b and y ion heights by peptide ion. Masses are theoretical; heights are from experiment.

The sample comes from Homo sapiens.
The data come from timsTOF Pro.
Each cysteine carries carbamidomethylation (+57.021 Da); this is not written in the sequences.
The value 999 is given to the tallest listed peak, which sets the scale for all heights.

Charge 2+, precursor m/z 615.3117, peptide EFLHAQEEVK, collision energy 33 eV
[375.224]=710 (y3) / [390.202]=656 (b3) / [504.266]=415 (y4) / [527.261]=500 (b4) / [598.298]=379 (b5) / [632.325]=566 (y5) / [703.362]=909 (y6) / [726.357]=999 (b6) / [840.421]=897 (y7) / [953.505]=819 (y8)
[984.442]=439 (b8) / [1083.510]=433 (b9)

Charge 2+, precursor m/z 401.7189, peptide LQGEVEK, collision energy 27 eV
[276.155]=546 (y2) / [375.224]=999 (y3) / [504.266]=463 (y4) / [561.288]=443 (y5) / [689.346]=479 (y6)

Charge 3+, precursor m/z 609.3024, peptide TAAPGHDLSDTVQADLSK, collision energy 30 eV
[347.229]=463 (y3) / [382.190]=373 (b8^2) / [431.237]=235 (y8^2) / [462.256]=170 (y4) / [483.220]=188 (b10^2) / [532.267]=503 (y10^2) / [533.293]=170 (y5) / [535.262]=358 (b6) / [650.289]=123 (b7) / [661.352]=355 (y6)
[682.826]=253 (b14^2) / [714.852]=402 (y13^2) / [740.339]=206 (b15^2) / [743.363]=319 (y14^2) / [760.420]=333 (y7) / [763.373]=387 (b8) / [791.889]=999 (y15^2) / [796.881]=185 (b16^2) / [827.408]=474 (y16^2) / [850.405]=170 (b9)
[861.468]=159 (y8) / [862.926]=264 (y17^2) / [965.432]=112 (b10) / [976.495]=33 (y9) / [1063.527]=282 (y10) / [1066.480]=518 (b11)

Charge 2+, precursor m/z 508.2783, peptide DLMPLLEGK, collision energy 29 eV
[333.177]=480 (y3) / [360.159]=480 (b3) / [446.261]=371 (y4) / [559.345]=628 (y5) / [656.398]=999 (y6) / [787.438]=485 (y7)